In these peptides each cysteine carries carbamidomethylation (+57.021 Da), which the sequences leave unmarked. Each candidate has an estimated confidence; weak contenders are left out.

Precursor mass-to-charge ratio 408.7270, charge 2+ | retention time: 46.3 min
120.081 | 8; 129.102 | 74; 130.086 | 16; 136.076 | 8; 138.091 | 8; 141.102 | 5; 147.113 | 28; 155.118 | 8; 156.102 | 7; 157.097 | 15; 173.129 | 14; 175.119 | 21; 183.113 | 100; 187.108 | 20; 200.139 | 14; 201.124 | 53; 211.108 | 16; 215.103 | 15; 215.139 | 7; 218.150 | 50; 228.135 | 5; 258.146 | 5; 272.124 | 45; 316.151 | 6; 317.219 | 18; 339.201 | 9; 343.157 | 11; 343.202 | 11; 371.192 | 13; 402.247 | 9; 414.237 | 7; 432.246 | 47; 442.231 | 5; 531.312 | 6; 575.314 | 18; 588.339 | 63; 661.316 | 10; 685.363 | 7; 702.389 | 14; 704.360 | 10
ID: EVGVDVAK
Confidence: 99%
Lower-ranked matches: none in contention
Modifications: none; Precursor error: +0.7 ppm; Explained intensity: 57%; Organism: Homo sapiens; Precursor neutral mass: 815.439 Da; Cleavage: one end was not made by the enzyme; Order not shown by the fragments: E1-V2
Peaks accounted for: y1 +K 147.113, y2 +A 218.150, y3 +V 317.219, y4 +D 432.246, y5 +V 531.312, y6 +G 588.339, y1-18 129.102, y1-17 130.086, y2-18 200.139, y4-18 414.237, b2-18 211.108, a2 201.124, a3 258.146, int(GVD) 272.124, int(VGVD) 371.192

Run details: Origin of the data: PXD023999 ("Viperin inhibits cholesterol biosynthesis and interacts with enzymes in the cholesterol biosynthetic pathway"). Derived from Homo sapiens. Sample details: strain: HEK293T; material: cells; genotype: 3x-FLAG-viperin overexpression; treatment: anti-FLAG pull-down; extract: anti-FLAG immunoprecipitation. The protease here was trypsin. Instrument and fragmentation method: Orbitrap Fusion, HCD.